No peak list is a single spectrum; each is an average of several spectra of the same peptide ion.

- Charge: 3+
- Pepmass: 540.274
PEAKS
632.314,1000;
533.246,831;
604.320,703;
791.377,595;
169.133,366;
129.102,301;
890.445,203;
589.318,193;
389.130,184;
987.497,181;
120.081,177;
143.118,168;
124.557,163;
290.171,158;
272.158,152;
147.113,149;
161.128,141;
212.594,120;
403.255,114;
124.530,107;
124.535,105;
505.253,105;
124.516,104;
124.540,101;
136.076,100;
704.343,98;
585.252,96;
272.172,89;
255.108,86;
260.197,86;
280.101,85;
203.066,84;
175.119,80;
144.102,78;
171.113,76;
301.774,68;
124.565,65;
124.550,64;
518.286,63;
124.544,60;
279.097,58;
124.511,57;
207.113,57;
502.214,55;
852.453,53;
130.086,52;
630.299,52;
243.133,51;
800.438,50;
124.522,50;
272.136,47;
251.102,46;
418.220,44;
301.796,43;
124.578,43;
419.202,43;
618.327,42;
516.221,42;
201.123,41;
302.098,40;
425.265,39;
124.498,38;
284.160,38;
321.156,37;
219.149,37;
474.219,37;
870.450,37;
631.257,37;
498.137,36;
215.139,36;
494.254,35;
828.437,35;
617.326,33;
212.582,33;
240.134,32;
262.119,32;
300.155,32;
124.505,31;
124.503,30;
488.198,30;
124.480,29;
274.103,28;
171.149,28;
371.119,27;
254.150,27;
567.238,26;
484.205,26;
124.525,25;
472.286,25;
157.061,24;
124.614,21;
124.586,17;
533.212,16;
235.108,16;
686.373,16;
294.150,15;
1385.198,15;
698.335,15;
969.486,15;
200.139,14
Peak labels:
147.113 → y(1)
290.171 → y(2)
403.255 → y(3)
518.286 → y(4)
589.318 → y(5)
704.343 → y(6)
791.377 → y(7)
890.445 → y(8)
987.497 → y(9)
494.254 → y(9)(2+)
272.136 → b(2)
419.202 → b(3)
533.246 → b(4)
632.314 → b(5)
828.437 → b(7)
129.102 → y(1)-H2O
130.086 → y(1)-NH3
272.158 → y(2)-H2O
969.486 → y(9)-H2O
255.108 → b(2)-NH3
516.221 → b(4)-NH3
505.253 → a(4)
604.320 → a(5)
800.438 → a(7)
203.066 → internal-SD
262.119 → internal-FN
274.103 → internal-SDA
284.160 → internal-PVS
300.155 → internal-ADI
302.098 → internal-DAD
389.130 → internal-SDAD
418.220 → internal-RFN
585.252 → internal-PVSDAD
120.081 → imm. F
First choice: DRFNVPVSDADIE(me)K
How sure: 0.55
Other possibilities: DRFNVPVSDADIEK(me) 0.40
Same sequence; the site is what is uncertain.
Organism: Escherichia coli

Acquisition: The analysed material came from Escherichia coli. Fragmentation mode: HCD.